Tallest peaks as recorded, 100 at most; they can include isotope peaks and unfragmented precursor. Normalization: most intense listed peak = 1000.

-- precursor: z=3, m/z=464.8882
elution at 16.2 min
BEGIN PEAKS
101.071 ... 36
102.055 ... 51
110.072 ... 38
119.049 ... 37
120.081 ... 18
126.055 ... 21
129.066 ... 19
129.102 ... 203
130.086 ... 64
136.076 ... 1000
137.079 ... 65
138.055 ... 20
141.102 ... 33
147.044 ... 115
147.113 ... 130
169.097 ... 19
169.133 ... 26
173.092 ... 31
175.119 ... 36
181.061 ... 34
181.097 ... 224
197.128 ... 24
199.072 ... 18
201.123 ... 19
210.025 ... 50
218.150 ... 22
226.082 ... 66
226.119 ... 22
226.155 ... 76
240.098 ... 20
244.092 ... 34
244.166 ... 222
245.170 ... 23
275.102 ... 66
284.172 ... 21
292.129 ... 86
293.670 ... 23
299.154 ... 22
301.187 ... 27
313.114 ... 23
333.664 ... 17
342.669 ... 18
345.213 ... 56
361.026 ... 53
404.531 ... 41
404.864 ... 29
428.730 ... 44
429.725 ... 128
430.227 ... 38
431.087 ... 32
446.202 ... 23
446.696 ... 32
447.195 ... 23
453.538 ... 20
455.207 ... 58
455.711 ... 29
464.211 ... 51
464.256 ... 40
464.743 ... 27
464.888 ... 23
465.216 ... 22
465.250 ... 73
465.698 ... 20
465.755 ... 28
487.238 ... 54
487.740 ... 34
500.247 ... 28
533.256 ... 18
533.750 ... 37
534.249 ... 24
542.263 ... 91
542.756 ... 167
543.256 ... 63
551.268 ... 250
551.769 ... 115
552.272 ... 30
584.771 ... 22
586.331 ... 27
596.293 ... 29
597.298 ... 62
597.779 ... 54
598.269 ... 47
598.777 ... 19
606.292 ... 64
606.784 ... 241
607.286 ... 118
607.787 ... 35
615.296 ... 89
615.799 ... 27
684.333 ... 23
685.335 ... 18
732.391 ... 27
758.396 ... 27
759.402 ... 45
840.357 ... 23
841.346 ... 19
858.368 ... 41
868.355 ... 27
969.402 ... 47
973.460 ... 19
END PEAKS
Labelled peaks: 101.071: imm. Q | 102.055: imm. E | 129.102: y1-H2O | 130.086: y1-NH3 | 136.076: imm. Y | 137.079: imm. Y 13C | 147.113: y1 | 226.155: y2-H2O | 244.092: int. QD | 244.166: y2 | 245.170: y2 13C | 275.102: b2-NH3 | 292.129: b2 | 345.213: y3 | 429.725: y8 2+ | 430.227: y8 2+ 13C | 464.888: precursor 3+ | 487.238: y9 2+ | 487.740: y9 2+ 13C | 542.263: y10-H2O 2+ | 542.756: y10-NH3 2+ | 543.256: y10-NH3 2+ 13C | 551.268: y10 2+ | 551.769: y10 2+ 13C | 552.272: y10 2+ 13C2 | 606.292: y11-H2O 2+ | 606.784: y11-NH3 2+ | 607.286: y11-NH3 2+ 13C | 607.787: y11-NH3 2+ 13C2 | 615.296: y11 2+ | 615.799: y11 2+ 13C
Possible sequences: {"YQQDGNRGETPK": 0.99}
Error: -0.1 ppm; Matched intensity: 61%; Bonds covered: 7 of 11; Order not fixed by the main ion series: G5-E9

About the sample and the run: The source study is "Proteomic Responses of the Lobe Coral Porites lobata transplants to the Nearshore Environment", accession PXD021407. Species: Porites lobata. Conditions of this sample: material: coral fragment; extract: host S9 post-mitochondrial protein fraction, tryptic digest. The sample was digested using trypsin. Fragmentation by HCD; spectra measured on Q Exactive.